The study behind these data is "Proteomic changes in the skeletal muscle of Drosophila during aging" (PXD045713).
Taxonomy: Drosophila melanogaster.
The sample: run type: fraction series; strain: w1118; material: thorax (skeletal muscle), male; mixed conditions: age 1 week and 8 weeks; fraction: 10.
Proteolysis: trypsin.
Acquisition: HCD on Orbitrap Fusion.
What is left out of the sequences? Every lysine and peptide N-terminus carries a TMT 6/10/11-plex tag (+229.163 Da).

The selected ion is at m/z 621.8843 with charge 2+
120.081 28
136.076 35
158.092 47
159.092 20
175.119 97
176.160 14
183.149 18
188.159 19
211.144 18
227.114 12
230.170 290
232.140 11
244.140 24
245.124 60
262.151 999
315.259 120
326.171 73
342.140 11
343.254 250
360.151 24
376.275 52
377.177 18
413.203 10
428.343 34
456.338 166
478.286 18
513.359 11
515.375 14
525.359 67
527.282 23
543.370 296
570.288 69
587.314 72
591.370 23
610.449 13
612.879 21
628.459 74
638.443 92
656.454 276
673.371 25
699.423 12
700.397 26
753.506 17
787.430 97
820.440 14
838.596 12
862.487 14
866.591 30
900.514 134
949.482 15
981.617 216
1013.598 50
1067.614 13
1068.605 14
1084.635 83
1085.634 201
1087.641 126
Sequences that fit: {"LISLPLDSR": "99%"}
Modified residues: only the fixed ones | Intensity explained: 81% | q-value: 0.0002 | Taxon: Drosophila melanogaster
Identified fragments: y1-NH3 158.09 | y1 175.12 | int(LP-CO) 183.15 | int(LP) 211.14 | whole tag 230.17 | y2-H2O 244.14 | y2-NH3 245.12 | y2 262.15 | a1 315.26 | int(PLD) 326.17 | b1 343.25 | y3-NH3 360.15 | y3 377.18 | int(PLDS) 413.20 | a2 428.34 | b2 456.34 | a3 515.38 | b3-H2O 525.36 | b3 543.37 | y5-NH3 570.29 | y5 587.31 | precursor-H2O(2+) 612.88 | a4 628.46 | b4-H2O 638.44 | b4 656.45 | y6 700.40 | b5 753.51 | y7 787.43 | a6 838.60 | b6 866.59 | y8 900.51 | b7 981.62